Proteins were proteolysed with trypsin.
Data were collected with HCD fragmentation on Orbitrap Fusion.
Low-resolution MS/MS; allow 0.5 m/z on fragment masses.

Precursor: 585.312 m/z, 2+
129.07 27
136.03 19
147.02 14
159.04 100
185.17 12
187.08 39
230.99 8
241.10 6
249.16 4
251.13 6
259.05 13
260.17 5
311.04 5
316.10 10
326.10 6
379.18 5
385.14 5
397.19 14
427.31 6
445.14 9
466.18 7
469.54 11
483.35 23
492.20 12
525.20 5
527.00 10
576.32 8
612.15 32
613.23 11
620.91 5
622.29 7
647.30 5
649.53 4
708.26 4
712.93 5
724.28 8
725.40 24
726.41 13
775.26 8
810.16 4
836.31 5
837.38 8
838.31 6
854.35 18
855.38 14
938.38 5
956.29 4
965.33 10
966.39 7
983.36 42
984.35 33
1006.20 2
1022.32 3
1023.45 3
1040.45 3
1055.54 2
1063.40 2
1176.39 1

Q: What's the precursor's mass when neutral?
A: 1168.609 Da. Working: subtract the proton mass 1.00728 from the m/z, then multiply by 2.

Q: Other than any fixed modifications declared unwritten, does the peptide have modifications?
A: The answer is no.

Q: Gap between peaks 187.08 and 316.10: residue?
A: The spacing comes out at 129.02. That corresponds to glutamate (E), residue mass 129.04.

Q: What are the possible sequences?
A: SVEEISQHLK - 0.99

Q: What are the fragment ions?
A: 147.02 (y1), 260.17 (y2), 397.19 (y3), 525.20 (y4), 612.15 (y5), 725.40 (y6), 854.35 (y7), 983.36 (y8), 492.20 (y8^2), 187.08 (b2), 316.10 (b3), 445.14 (b4), 1023.45 (b9), 129.07 (y1-H2O), 379.18 (y3-H2O), 708.26 (y6-NH3), 836.31 (y7-H2O), 837.38 (y7-NH3), 483.35 (y8-H2O^2), 159.04 (a2), 576.32 (prec-H2O^2), 613.23 (y5 iso1), 726.41 (y6 iso1), 838.31 (y7-NH3 iso1), 984.35 (y8 iso1)

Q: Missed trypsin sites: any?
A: Missed sites: 0.

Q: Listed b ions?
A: b2, b3, b4 and b9.

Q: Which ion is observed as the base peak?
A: The peak at m/z 159.04 is the ion a2, which here means the first 2 residues (SV), charge 1+, minus CO.

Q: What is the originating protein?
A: DNA polymerase delta subunit 3 (XELAEV_18014108mg, A0A974DRV8), residues 468 to 477 (shared; other genes: 2).